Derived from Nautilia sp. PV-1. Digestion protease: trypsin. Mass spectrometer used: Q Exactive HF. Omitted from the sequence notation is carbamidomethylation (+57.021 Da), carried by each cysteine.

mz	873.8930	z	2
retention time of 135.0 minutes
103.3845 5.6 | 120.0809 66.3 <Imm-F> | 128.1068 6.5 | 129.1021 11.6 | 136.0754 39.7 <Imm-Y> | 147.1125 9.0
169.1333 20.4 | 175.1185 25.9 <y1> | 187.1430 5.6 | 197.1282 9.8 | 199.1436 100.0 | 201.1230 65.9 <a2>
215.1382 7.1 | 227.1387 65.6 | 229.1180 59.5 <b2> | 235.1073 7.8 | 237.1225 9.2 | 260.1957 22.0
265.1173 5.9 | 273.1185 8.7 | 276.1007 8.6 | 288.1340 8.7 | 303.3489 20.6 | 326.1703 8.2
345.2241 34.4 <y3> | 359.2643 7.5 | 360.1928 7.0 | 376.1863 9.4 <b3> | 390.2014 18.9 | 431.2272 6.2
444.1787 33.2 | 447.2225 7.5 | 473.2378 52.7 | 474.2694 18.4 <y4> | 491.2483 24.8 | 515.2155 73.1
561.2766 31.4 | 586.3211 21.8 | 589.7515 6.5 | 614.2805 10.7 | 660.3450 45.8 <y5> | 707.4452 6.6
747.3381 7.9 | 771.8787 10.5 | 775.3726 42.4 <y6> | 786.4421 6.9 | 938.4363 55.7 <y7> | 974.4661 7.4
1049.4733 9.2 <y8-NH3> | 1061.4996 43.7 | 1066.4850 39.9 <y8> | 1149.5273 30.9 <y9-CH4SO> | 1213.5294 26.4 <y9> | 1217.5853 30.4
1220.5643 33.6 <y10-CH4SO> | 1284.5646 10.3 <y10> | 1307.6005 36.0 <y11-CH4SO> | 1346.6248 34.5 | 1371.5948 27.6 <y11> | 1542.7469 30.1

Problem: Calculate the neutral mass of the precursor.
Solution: Take the m/z, subtract 1.00728, multiply what remains by 2, and you get 1745.771 Da.

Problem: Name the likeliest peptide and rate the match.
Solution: DLFSAM[Oxidation]QYDWEGLR, near certain

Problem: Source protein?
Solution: Ribonucleoside-diphosphate reductase (NAMH_0403, B9L868, Nautilia profundicola), residues 654 to 667.